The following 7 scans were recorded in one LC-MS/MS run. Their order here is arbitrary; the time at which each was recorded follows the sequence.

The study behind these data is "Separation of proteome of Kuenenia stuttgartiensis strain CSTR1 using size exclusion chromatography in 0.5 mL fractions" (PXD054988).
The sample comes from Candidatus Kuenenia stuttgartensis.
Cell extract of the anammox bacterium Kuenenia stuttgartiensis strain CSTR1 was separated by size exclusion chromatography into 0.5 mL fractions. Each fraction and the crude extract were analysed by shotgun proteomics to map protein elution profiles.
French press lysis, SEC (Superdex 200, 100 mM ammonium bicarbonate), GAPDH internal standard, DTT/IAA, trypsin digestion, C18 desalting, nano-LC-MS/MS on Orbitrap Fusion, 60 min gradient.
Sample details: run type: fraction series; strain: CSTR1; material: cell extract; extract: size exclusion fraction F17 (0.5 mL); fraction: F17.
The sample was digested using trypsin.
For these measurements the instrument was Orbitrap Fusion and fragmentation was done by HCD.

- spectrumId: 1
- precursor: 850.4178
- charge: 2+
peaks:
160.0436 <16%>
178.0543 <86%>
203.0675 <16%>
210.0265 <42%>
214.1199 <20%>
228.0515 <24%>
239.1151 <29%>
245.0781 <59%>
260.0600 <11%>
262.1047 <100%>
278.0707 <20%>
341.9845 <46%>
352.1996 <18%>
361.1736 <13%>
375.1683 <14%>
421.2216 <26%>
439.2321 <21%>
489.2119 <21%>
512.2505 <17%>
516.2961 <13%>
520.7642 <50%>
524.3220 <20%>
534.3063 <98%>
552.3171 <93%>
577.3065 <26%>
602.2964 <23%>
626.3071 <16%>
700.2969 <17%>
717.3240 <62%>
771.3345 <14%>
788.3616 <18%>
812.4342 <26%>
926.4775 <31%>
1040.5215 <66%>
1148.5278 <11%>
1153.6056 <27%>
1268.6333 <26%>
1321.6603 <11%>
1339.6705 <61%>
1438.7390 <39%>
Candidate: HTISLPYNNIDAVNE - very strong, 99%
Labelled peaks:
internal-VN 214.1199
b2+ 239.1151
y2-NH3+ 245.0781
y2+ 262.1047
b3+ 352.1996
y3+ 361.1736
internal-PYN 375.1683
b4-H2O+ 421.2216
b4+ 439.2321
internal-PYNN 489.2119
b9-NH3++ 512.2505
b9++ 520.7642
a5+ 524.3220
b5-H2O+ 534.3063
b5+ 552.3171
b10++ 577.3065
internal-PYNNI 602.2964
b11-NH3++ 626.3071
internal-PYNNID 717.3240
b7+ 812.4342
b8+ 926.4775
b9+ 1040.5215
y10+ 1148.5278
b10+ 1153.6056
b11+ 1268.6333
b12-H2O+ 1321.6603
b12+ 1339.6705
b13+ 1438.7390
Retention time: 25.2 min

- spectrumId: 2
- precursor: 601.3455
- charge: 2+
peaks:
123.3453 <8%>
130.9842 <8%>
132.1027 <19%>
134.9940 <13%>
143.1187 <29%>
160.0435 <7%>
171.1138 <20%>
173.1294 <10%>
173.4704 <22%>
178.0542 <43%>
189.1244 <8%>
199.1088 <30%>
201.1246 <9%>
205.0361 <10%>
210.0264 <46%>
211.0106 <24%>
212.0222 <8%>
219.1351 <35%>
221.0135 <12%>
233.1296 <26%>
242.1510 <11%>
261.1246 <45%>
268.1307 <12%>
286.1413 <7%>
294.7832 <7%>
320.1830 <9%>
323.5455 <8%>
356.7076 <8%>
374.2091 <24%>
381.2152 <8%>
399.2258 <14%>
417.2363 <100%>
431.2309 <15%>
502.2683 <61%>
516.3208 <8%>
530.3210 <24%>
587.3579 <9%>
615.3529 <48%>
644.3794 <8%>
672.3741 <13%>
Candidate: GIPYIQIPTSL - very strong, 99%
Labelled peaks:
y1+ 132.1027
a2+ 143.1187
b2+ 171.1138
y2-H2O+ 201.1246
y2+ 219.1351
internal-PTS-H2O 268.1307
internal-PTS 286.1413
y3+ 320.1830
internal-IPY 374.2091
y4-H2O+ 399.2258
y4+ 417.2363
b4+ 431.2309
internal-PYIQ 502.2683
y5+ 530.3210
internal-PYIQI 615.3529
a6+ 644.3794
b6+ 672.3741
Retention time: 35.1 min

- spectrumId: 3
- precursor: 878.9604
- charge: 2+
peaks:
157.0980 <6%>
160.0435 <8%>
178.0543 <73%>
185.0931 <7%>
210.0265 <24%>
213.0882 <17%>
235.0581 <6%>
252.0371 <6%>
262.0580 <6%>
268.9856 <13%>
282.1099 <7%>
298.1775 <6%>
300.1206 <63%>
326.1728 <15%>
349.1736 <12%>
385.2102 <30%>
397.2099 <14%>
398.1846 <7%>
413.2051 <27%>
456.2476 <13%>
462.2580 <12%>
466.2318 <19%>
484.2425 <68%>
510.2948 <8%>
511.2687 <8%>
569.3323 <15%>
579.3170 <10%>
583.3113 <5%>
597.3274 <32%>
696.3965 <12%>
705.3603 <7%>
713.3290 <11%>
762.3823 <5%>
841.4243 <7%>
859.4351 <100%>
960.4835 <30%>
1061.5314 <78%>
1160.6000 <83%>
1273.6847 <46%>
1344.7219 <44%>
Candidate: SPDIAIVTTPGGWISDK - very strong, 99%
Labelled peaks:
a2+ 157.0980
b2+ 185.0931
internal-PD 213.0882
b3-H2O+ 282.1099
b3+ 300.1206
internal-PDI 326.1728
y3+ 349.1736
a4+ 385.2102
internal-PDIA 397.2099
internal-PGGW 398.1846
b4+ 413.2051
a5+ 456.2476
y4+ 462.2580
b5-H2O+ 466.2318
b5+ 484.2425
internal-PDIAI 510.2948
internal-PGGWI 511.2687
a6+ 569.3323
b6-H2O+ 579.3170
b6+ 597.3274
b7+ 696.3965
y6+ 705.3603
y7+ 762.3823
y8-H2O+ 841.4243
y8+ 859.4351
y9+ 960.4835
y10+ 1061.5314
y11+ 1160.6000
y12+ 1273.6847
y13+ 1344.7219
Retention time: 29.0 min

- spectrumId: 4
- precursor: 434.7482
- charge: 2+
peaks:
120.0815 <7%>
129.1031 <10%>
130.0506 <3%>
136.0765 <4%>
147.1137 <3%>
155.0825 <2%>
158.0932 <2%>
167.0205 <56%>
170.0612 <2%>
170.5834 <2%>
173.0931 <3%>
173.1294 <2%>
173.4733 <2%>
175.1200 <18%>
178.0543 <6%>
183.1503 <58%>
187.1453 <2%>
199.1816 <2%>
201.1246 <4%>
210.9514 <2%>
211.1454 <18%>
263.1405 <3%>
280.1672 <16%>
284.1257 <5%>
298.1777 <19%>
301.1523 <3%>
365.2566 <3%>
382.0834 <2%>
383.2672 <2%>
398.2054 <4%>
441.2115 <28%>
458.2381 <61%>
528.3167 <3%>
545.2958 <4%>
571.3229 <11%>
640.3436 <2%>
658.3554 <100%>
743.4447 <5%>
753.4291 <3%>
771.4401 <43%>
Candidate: PLSIPGER - very strong, 99%
Labelled peaks:
internal-PG 155.0825
y1-NH3+ 158.0932
internal-LS-CO 173.1294
y1+ 175.1200
a2+ 183.1503
internal-LS 201.1246
b2+ 211.1454
b3-H2O+ 280.1672
internal-PGE 284.1257
b3+ 298.1777
y4-NH3+ 441.2115
y4+ 458.2381
y5+ 571.3229
y6-H2O+ 640.3436
y6+ 658.3554
y7-H2O+ 753.4291
y7+ 771.4401
Retention time: 19.3 min

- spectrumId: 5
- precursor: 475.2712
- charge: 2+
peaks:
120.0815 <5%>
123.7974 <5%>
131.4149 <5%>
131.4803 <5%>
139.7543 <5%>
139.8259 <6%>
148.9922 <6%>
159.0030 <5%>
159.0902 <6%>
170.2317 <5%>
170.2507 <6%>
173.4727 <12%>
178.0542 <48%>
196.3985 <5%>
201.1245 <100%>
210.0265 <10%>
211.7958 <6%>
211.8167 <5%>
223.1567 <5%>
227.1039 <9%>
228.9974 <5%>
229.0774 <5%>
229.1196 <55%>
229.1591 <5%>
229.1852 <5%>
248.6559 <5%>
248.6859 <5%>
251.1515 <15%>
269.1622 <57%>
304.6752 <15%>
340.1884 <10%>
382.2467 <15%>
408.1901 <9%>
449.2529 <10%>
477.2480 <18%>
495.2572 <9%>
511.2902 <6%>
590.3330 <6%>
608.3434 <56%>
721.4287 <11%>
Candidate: DLLPEIHL - very strong, 99%
Labelled peaks:
a2+ 201.1245
internal-PE 227.1039
b2+ 229.1196
y2-H2O+ 251.1515
y2+ 269.1622
y5++ 304.6752
internal-LPE 340.1884
y3+ 382.2467
internal-PEIH 477.2480
y4+ 511.2902
y5-H2O+ 590.3330
y5+ 608.3434
y6+ 721.4287
Retention time: 31.9 min

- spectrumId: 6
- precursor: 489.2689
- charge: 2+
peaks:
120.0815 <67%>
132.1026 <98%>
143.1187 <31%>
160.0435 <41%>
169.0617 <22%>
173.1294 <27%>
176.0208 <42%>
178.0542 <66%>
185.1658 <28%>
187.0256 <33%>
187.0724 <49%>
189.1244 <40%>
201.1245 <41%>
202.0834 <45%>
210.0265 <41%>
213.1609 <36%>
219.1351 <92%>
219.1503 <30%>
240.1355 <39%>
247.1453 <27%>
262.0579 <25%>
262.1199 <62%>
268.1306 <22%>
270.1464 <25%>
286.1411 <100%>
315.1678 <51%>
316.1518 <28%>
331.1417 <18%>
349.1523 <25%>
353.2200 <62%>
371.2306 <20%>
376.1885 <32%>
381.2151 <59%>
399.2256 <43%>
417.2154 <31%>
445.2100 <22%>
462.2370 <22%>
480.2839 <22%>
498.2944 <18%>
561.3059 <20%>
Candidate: EGVIVFNSL - very strong, 99%
Labelled peaks:
immonium F 120.0815
y1+ 132.1026
b2-H2O+ 169.0617
internal-VI-CO 185.1658
b2+ 187.0724
y2-H2O+ 201.1245
internal-NS 202.0834
internal-VI 213.1609
y2+ 219.1351
internal-VF-CO 219.1503
internal-VF 247.1453
internal-FN 262.1199
b3-H2O+ 268.1306
b3+ 286.1411
y3-H2O+ 315.1678
y3-NH3+ 316.1518
internal-FNS-H2O 331.1417
internal-FNS 349.1523
a4+ 371.2306
b4-H2O+ 381.2151
b4+ 399.2256
y4-H2O+ 462.2370
b5-H2O+ 480.2839
b5+ 498.2944
y5-H2O+ 561.3059
Retention time: 32.1 min

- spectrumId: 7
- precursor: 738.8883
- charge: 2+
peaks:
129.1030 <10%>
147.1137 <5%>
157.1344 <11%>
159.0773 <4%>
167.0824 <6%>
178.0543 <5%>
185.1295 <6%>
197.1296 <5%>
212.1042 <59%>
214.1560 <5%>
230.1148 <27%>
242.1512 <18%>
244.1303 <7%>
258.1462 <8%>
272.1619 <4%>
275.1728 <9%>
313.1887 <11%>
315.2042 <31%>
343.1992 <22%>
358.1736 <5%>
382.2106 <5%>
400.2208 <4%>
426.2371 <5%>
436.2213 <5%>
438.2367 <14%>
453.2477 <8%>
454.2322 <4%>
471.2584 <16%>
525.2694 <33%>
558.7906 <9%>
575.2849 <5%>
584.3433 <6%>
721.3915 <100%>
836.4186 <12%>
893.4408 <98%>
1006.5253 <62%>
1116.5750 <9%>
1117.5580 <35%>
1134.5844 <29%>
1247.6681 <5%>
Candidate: ASAIQIGDPVSYQK - very strong, 99%
Labelled peaks:
y1-H2O+ 129.1030
y1+ 147.1137
internal-AI-CO 157.1344
b2+ 159.0773
internal-AI 185.1295
internal-PV 197.1296
b3-H2O+ 212.1042
internal-IQ-CO 214.1560
b3+ 230.1148
internal-IQ 242.1512
y2-NH3+ 258.1462
internal-SAI 272.1619
y2+ 275.1728
internal-AIQ 313.1887
a4+ 315.2042
b4+ 343.1992
internal-SAIQ 400.2208
y3+ 438.2367
b5-H2O+ 453.2477
b5-NH3+ 454.2322
b5+ 471.2584
y4+ 525.2694
y10-H2O++ 558.7906
internal-PVSYQ 575.2849
b6+ 584.3433
y6+ 721.3915
y7+ 836.4186
y8+ 893.4408
y9+ 1006.5253
y10-H2O+ 1116.5750
y10-NH3+ 1117.5580
y10+ 1134.5844
y11+ 1247.6681
Retention time: 22.0 min